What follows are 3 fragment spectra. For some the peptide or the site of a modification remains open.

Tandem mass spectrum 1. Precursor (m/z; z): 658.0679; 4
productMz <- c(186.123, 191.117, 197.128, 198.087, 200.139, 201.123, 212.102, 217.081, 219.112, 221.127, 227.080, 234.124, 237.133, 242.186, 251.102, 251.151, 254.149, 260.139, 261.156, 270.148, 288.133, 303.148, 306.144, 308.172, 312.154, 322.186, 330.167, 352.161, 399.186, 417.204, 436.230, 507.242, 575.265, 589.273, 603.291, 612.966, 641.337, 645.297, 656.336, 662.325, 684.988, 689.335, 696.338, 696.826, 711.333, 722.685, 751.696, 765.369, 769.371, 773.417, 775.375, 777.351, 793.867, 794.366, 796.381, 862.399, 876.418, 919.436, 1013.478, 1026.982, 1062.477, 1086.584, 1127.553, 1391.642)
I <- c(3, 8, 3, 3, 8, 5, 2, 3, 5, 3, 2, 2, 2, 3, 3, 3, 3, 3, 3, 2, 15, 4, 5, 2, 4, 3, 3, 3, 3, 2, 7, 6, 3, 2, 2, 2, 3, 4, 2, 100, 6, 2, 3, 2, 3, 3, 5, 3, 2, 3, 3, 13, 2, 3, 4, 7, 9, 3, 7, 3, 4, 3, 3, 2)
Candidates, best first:
#1 GTFASLSELH(cam)C(cam)DKLHVDPENFR (0.40)
#2 GTFASLSELHC(cam)DK(cam)LHVDPENFR (0.20)
#3 GTFASLSELHC(cam)D(cam)KLHVDPENFR (0.10)
These differ only in where the modification sits.
Observed mass: 2628.242 Da
Marked peaks (top candidate): [(191.12, "internal FA-CO"), (201.12, "internal SL"), (217.08, "internal SE"), (219.11, "internal FA"), (237.13, "internal HV"), (242.19, "internal KL"), (251.15, "internal LH"), (288.13, "b3-H2O"), (306.14, "b3"), (308.17, "internal LH(cam)"), (312.15, "internal VDP"), (322.19, "y2"), (330.17, "internal LSE"), (352.16, "internal HVD"), (436.23, "y3"), (507.24, "y8++"), (575.27, "y13+++"), (612.97, "y14+++"), (645.30, "y5-NH3"), (662.33, "y5"), (684.99, "y16+++"), (722.69, "y17+++"), (751.70, "y18+++"), (765.37, "y12++"), (775.38, "y19+++"), (777.35, "y6"), (862.40, "y13++"), (876.42, "y7"), (1013.48, "y8"), (1026.98, "y16++")]

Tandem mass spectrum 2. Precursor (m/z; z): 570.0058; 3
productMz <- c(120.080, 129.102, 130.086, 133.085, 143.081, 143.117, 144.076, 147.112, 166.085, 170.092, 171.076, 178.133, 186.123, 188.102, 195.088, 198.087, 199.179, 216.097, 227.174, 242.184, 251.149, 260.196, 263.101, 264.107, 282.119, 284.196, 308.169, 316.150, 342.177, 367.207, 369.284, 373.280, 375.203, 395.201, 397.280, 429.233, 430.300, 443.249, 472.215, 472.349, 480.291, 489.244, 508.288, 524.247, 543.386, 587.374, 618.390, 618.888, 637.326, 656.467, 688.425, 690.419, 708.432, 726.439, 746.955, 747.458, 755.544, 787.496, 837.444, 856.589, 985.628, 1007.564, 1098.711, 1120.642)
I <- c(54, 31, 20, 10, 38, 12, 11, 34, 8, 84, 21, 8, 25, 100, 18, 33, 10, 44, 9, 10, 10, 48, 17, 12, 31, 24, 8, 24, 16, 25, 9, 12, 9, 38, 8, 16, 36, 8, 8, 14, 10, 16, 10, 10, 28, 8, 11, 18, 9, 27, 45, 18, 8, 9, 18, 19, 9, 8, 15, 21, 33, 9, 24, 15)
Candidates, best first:
#1 (cam)-SALSGHLETVILGLLK (0.75)
Observed mass: 1706.996 Da
Marked peaks: [(129.10, "y1-H2O"), (130.09, "y1-NH3"), (147.11, "y1"), (188.10, "a2"), (198.09, "b2-H2O"), (216.10, "b2"), (242.18, "y2-H2O"), (260.20, "y2"), (264.11, "internal SGH-H2O"), (282.12, "internal SGH"), (284.20, "internal ILG"), (308.17, "internal GHL"), (373.28, "y3"), (395.20, "internal LSGH"), (397.28, "internal ILGL"), (430.30, "y4"), (443.25, "internal LETV"), (543.39, "y5"), (618.39, "y11++"), (656.47, "y6"), (690.42, "y13++"), (746.96, "y14++"), (747.46, "y14++ isotope"), (755.54, "y7"), (856.59, "y8"), (985.63, "y9"), (1098.71, "y10")]

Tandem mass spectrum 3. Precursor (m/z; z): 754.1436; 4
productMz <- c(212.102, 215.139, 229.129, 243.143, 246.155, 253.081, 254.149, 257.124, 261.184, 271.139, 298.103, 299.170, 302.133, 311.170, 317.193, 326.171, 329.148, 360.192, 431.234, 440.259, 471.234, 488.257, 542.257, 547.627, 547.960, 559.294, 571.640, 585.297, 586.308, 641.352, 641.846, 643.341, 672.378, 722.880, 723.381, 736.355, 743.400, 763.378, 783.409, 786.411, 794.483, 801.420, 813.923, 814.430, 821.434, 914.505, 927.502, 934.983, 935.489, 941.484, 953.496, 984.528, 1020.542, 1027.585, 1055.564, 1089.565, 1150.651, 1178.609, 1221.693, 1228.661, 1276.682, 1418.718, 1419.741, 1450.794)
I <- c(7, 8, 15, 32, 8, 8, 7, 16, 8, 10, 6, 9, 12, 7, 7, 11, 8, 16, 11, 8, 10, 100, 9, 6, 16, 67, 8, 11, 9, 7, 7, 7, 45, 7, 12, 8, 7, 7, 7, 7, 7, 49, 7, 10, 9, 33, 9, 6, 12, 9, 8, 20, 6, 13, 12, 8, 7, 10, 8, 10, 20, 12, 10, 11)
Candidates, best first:
#1 IGVGAPVYM(ox)AAVLEYLTAEILELAGNAAR + a sodium ion in place of a proton (+21.982 Da) (site open) (0.70)
#2 IGVGAP(ox)VYMAAVLEYLTAEILELAGNAAR plus a sodium ion in place of a proton (+21.982 Da), site not determined (0.20)
These differ only in where the modification sits.
Observed mass: 3012.545 Da
Marked peaks (top candidate): [(215.14, "internal LT"), (229.13, "y2-NH3"), (246.16, "y2"), (257.12, "internal NAA"), (317.19, "y3"), (360.19, "internal PVY"), (431.23, "y4"), (471.23, "y5-NH3"), (488.26, "y5"), (559.29, "y6"), (672.38, "y7"), (723.38, "y14-H2O++"), (783.41, "y8-H2O"), (801.42, "y8"), (813.92, "y15++"), (814.43, "y15++ isotope"), (914.51, "y9"), (934.98, "y17++"), (935.49, "y17++ isotope"), (984.53, "y18++"), (1027.59, "y10"), (1055.56, "y20++"), (1178.61, "y11")]

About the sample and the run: Cleaved with trypsin. Fragmentation mode: HCD.